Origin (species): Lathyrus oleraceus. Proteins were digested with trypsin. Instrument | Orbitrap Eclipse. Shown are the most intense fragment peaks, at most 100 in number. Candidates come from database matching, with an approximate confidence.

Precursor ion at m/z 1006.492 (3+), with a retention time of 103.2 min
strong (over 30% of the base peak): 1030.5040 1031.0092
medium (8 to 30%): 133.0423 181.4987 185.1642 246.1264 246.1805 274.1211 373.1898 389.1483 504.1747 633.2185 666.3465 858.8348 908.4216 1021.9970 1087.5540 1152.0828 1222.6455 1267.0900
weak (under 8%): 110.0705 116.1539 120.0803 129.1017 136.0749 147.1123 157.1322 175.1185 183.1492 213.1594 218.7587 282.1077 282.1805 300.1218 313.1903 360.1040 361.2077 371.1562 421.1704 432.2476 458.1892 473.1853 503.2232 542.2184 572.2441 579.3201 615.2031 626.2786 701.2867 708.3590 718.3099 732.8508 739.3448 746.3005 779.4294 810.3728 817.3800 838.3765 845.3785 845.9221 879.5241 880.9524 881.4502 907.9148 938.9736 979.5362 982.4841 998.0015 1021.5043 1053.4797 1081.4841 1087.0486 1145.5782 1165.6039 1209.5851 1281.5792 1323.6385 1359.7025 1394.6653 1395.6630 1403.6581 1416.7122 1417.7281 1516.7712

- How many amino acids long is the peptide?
  Peptide length = 28 residues.

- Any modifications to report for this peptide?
  Yes: carbamidomethylation on C3.

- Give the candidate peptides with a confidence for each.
  1) VIC[+57.0215]LDDEIPSDASSVGHGWTVISFADVK - 99%

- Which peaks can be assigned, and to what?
  110.0705 immonium H; 120.0803 immonium F; 129.1017 y1-H2O; 133.0423 immonium C(cam); 147.1123 y1; 185.1642 a2; 213.1594 b2; 246.1805 y2; 360.1040 int DDE; 361.2077 y3; 371.1562 int PSDA; 373.1898 b3; 389.1483 int C[+57.0215]LD; 421.1704 int SFAD; 432.2476 y4; 458.1892 int PSDAS; 473.1853 int LDDE; 504.1747 int C[+57.0215]LDD; 579.3201 y5; 666.3465 y6; 779.4294 y7; 817.3800 a7; 845.3785 b7; 880.9524 y17^2+; 881.4502 y17^2+ isotope; 979.5362 y9; 1021.5043 y20-H2O^2+; 1021.9970 y20-NH3^2+; 1030.5040 y20^2+; 1087.0486 y21^2+; 1222.6455 y11; 1359.7025 y12; 1416.7122 y13